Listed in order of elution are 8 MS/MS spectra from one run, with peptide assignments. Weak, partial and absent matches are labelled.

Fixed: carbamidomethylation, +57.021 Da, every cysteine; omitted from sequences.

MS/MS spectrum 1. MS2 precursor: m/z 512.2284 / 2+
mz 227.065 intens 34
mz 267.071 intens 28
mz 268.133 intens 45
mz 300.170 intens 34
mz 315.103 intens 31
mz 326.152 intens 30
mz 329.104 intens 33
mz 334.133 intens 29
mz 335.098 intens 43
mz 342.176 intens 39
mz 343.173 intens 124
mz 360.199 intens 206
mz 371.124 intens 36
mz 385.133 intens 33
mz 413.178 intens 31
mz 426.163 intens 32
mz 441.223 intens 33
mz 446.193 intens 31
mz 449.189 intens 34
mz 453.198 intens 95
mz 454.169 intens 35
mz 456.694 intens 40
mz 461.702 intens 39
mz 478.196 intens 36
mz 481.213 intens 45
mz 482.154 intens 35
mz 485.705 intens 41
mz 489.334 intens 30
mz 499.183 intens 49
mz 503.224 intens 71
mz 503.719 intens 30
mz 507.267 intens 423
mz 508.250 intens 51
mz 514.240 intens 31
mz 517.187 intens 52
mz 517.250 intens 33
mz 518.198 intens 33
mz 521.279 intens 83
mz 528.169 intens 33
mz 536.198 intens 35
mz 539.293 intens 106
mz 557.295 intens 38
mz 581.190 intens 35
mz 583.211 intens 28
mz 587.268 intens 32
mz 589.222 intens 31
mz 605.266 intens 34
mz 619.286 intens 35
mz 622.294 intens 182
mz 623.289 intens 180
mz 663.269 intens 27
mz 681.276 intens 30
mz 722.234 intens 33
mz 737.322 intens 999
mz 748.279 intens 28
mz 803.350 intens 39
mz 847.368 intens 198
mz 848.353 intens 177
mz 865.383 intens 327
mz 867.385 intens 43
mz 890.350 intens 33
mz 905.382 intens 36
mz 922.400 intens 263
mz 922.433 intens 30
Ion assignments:
- 343.17: y3-NH3
- 360.20: y3
- 385.13: b4-NH3
- 461.70: y8^2
- 499.18: b5-H2O
- 503.22: precursor-H2O^2
- 503.72: precursor-NH3^2
- 507.27: y4
- 517.19: b5
- 605.27: y5-NH3
- 622.29: y5
- 737.32: y6
- 847.37: y7-H2O
- 848.35: y7-NH3
- 865.38: y7
- 905.38: y8-NH3
- 922.40: y8
Candidates, best first:
- TGQN[Deamidated]DFQGR (confidence 99%)
Modified residues: deamidation on N4
Calculated monoisotopic mass: 1022.4417 Da
Measured neutral mass: 1022.442 Da
Order not fixed by the main ion series: Q7-R9

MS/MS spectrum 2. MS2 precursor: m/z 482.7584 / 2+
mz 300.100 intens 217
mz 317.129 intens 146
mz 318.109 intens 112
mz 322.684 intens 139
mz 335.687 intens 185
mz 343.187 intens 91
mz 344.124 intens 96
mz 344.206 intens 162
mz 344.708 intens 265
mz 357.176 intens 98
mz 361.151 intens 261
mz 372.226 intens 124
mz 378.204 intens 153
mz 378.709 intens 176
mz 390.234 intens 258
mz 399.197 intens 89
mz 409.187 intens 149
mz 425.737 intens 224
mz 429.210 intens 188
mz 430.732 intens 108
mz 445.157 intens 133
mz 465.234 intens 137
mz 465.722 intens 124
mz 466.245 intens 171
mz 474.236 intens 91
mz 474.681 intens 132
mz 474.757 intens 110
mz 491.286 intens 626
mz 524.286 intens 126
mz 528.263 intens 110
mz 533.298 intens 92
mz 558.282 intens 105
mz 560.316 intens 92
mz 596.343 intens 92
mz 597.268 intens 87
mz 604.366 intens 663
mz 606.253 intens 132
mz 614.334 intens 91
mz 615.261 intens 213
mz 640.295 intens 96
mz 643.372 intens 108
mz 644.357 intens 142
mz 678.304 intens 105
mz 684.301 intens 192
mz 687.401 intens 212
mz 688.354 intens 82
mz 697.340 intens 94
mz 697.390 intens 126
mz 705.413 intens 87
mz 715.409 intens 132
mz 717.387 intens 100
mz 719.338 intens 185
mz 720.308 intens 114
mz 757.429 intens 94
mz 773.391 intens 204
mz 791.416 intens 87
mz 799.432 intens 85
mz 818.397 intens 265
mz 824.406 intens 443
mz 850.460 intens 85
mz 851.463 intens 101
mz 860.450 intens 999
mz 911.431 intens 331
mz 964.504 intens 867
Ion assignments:
- 344.12: b3-NH3
- 344.21: y7^2
- 361.15: b3
- 372.23: y4-H2O
- 390.23: y4
- 425.74: y8^2
- 474.24: b4
- 491.29: y5
- 604.37: y6
- 687.40: y7
- 719.34: b7
- 818.40: b8
- 850.46: y8
- 964.50: precursor
Candidates, best first:
- NYT[Dehydrated]ITGSVK (confidence 85%)
Modified residues: dehydration on T3
Calculated monoisotopic mass: 963.5025 Da
Measured neutral mass: 963.502 Da
Order not fixed by the main ion series: G6-S7

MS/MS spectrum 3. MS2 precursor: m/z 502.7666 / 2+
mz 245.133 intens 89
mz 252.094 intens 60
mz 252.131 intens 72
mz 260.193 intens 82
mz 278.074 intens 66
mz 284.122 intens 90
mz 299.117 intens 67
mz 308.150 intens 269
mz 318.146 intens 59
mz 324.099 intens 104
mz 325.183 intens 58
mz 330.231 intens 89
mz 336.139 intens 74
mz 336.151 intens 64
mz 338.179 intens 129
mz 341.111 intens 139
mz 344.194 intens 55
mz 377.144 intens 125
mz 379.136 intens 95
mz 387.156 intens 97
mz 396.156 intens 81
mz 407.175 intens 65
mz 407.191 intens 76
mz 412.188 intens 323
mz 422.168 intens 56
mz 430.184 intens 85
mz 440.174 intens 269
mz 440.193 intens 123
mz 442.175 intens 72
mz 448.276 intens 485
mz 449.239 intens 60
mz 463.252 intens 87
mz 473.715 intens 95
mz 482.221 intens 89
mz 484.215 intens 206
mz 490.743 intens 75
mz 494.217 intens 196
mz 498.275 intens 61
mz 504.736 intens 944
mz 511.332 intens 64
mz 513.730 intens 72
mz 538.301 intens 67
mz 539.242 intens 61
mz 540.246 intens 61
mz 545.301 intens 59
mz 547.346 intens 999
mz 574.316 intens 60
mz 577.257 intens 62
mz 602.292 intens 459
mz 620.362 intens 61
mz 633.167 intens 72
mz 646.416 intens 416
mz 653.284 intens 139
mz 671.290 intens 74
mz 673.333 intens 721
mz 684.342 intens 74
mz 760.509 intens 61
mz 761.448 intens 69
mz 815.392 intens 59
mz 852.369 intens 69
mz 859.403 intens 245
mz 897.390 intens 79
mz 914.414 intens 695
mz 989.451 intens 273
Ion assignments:
- 260.19: y2
- 341.11: b3-H2O
- 440.17: b4-H2O
- 448.28: y4
- 539.24: b5-H2O
- 547.35: y5
- 646.42: y6
- 761.45: y7
Candidates, best first:
- ENN[Deamidated]VVTSLK (confidence 80%)
- EN[Deamidated]NVVTSLK (confidence 20%)
Measured neutral mass: 1003.519 Da

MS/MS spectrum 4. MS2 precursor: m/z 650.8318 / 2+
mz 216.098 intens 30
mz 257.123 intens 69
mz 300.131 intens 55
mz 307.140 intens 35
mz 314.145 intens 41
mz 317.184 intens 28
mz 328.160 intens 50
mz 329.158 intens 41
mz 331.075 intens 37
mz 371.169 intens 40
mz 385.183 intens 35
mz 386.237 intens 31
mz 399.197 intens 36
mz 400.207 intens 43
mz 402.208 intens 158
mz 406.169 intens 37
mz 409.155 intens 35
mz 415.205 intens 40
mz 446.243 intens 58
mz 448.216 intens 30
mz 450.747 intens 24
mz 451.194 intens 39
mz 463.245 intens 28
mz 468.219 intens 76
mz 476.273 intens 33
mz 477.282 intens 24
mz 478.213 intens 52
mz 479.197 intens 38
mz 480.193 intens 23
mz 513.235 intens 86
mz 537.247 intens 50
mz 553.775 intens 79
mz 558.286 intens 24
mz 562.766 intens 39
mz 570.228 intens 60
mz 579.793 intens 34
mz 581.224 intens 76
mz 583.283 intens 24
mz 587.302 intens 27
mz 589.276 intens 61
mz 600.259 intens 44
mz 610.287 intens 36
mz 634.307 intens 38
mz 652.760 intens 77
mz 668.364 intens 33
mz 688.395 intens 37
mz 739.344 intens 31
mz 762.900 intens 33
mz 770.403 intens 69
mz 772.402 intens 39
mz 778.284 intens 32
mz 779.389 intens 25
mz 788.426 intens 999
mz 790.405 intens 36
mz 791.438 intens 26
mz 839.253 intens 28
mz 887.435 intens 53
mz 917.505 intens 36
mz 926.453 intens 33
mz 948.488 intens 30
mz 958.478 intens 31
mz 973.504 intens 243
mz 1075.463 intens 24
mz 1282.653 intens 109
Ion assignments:
- 216.10: int. GSA
- 257.12: b3
- 314.15: int. ANAG
- 328.16: b4
- 385.18: b5
- 513.24: b6
- 579.79: y12^2
- 610.29: b7
- 770.40: y8-H2O
- 788.43: y8
- 973.50: y10
Candidates, best first:
- AANAGQPGSASTIR (confidence 75%)
Measured neutral mass: 1299.649 Da

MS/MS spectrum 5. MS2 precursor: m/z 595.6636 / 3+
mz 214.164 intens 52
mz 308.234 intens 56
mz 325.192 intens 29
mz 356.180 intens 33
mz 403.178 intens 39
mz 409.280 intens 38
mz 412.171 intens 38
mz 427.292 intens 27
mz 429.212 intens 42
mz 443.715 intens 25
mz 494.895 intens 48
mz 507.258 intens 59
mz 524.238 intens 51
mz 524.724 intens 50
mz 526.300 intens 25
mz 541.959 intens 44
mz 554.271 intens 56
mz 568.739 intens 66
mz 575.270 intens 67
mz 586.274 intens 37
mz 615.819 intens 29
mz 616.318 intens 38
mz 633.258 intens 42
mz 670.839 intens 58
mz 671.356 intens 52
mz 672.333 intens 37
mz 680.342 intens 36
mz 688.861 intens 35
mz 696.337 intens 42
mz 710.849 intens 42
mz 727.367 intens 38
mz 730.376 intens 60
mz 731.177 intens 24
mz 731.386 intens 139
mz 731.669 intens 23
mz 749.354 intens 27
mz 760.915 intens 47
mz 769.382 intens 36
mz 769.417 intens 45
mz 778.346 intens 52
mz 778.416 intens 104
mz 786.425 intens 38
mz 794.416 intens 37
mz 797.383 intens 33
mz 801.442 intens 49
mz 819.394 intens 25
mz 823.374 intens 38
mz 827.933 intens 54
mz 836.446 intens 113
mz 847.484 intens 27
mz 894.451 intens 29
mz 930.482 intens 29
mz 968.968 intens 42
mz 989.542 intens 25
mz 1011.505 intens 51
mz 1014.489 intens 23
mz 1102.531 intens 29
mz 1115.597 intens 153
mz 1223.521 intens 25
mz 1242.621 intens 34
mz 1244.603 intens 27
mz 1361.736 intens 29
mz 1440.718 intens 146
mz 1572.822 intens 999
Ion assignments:
- 308.23: b3-H2O
- 409.28: b4-H2O
- 427.29: b4
- 575.27: y5
- 615.82: y11^2
- 616.32: y11^2 iso1
- 670.84: y12-H2O^2
- 730.38: y13^2
- 778.42: y14-NH3^2
- 801.44: y7
- 827.93: y15-NH3^2
- 836.45: y15^2
- 930.48: y8
- 1115.60: y10
- 1572.82: y14
Candidates, best first:
- LVITQN[Deamidated]GKEILNQDAK (confidence 98%)
Modified residues: deamidation on N6
Calculated monoisotopic mass: 1783.9680 Da
Measured neutral mass: 1783.969 Da
Order not fixed by the main ion series: G7-K8, N12-K16

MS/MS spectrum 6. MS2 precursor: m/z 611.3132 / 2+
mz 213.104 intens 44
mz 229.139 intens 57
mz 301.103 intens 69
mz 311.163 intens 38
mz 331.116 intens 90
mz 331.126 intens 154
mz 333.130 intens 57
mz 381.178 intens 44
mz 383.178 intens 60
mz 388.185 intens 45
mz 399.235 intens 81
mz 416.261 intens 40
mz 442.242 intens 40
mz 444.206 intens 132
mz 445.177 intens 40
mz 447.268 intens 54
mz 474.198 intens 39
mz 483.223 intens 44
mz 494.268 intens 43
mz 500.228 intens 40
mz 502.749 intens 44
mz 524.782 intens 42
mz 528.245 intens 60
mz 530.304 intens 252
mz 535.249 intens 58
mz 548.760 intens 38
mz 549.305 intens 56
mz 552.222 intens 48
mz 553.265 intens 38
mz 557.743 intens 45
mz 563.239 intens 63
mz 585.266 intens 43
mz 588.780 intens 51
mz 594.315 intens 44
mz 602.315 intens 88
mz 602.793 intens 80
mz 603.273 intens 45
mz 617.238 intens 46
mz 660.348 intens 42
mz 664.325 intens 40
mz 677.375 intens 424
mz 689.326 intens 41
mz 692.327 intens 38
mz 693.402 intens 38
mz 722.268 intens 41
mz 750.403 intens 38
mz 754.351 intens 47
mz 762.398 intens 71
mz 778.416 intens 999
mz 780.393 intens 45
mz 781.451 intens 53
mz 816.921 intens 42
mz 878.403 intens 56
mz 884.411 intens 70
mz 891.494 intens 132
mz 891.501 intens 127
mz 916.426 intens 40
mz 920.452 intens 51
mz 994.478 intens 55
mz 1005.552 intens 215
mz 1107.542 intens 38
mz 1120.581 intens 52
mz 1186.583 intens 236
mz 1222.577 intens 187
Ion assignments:
- 331.13: b3
- 399.24: y4-NH3
- 416.26: y4
- 444.21: b4
- 494.27: y9-H2O^2
- 530.30: y5
- 602.32: precursor-H2O^2
- 602.79: precursor-NH3^2
- 660.35: y6-NH3
- 677.38: y6
- 692.33: b6
- 778.42: y7
- 891.50: y8
- 916.43: b9-H2O
- 1005.55: y9
- 1120.58: y10
Candidates, best first:
- TDNLTFNAGLR (confidence 99%)
Modified residues: none
Calculated monoisotopic mass: 1220.6149 Da
Measured neutral mass: 1220.612 Da
Order not fixed by the main ion series: A8-R11

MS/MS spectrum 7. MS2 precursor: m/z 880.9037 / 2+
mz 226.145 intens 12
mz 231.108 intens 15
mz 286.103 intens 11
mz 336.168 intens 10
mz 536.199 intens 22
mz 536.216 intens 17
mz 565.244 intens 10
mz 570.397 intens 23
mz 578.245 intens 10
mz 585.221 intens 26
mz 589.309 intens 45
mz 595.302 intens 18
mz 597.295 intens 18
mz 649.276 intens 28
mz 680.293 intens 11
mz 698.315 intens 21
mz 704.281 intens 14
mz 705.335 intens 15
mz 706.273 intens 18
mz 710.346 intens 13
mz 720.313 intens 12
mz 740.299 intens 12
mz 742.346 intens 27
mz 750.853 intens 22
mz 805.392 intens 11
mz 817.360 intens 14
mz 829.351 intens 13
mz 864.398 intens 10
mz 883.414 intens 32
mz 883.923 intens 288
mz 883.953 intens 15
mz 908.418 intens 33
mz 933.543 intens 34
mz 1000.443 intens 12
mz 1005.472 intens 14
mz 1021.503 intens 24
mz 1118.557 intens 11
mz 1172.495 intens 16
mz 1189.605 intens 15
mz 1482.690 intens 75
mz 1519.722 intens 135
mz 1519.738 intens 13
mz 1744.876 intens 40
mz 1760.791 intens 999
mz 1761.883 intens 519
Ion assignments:
- 536.22: b5-H2O
- 589.31: y5
- 698.32: y13^2
- 740.30: b7
- 908.42: y8
- 1000.44: b9
- 1021.50: y9
- 1172.50: b11
- 1482.69: y14
- 1760.79: precursor
Candidates, best first:
- MFSSTGELFGN[Deamidated]GDRNK (confidence 70%)
Measured neutral mass: 1759.793 Da

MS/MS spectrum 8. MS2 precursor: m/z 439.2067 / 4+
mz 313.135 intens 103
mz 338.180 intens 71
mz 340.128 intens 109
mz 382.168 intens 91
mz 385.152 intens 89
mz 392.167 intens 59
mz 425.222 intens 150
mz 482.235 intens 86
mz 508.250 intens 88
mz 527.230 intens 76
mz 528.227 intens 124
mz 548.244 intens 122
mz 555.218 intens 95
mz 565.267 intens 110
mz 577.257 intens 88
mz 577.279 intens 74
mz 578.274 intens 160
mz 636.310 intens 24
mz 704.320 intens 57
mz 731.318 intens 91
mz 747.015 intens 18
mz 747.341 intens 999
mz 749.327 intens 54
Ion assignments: no ion series assigned
Candidates, best first: unassigned
Measured neutral mass: 1752.798 Da

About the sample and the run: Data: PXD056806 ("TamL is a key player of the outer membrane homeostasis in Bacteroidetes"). Taxonomy: Flavobacterium johnsoniae. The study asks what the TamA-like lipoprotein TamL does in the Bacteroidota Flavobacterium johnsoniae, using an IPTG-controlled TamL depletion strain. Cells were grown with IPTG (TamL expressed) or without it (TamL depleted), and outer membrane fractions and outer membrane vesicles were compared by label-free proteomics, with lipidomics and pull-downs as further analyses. Recorded for this sample: medium: CYE medium. Digest: trypsin. Source instrument: timsTOF Pro.